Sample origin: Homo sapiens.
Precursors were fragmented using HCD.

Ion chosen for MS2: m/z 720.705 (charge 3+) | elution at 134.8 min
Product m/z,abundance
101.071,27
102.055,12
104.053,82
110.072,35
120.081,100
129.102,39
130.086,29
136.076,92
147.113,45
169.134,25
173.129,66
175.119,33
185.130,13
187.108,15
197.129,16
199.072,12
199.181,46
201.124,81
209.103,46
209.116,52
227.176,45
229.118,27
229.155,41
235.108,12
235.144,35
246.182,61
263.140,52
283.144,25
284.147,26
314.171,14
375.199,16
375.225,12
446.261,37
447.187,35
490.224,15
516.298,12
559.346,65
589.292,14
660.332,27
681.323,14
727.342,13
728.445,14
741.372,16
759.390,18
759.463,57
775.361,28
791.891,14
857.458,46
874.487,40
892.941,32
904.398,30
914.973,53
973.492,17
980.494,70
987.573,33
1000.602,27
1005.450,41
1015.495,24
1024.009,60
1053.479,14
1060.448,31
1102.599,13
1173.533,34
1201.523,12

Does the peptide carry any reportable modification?
No modification to report.

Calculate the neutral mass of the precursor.
2159.093 Da, calculated as (m/z − 1.00728) × 3.

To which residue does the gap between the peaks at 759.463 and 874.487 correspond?
Here the gap is 115.024, a match for aspartate (D) with its residue mass of 115.027.

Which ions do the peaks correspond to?
y1 +K (147.11), y2 +V (246.18), y3 +E (375.23), y4 +A (446.26), y5 +I (559.35), y7 +SI (759.46), y8 +D (874.49), y9 +L (987.57), y10 +D (1102.60), y15++ (857.46), y16++ +D (914.97), y17++ +M (980.49), y18++ +S (1024.01), b2 +LS (201.12), b4 +MD (447.19), b10 (1173.53), y1-H2O (129.10), y1-NH3 (130.09), y2-NH3 (229.16), y18-NH3++ (1015.50), a2 (173.13), int. IA (185.13), int. II-CO (199.18), int. II (227.18), int. LD (229.12), int. IAE (314.17), immonium E (102.06), immonium M (104.05)

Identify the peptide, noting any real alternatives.
LSMDNNRNLDLDSIIAEVK 0.99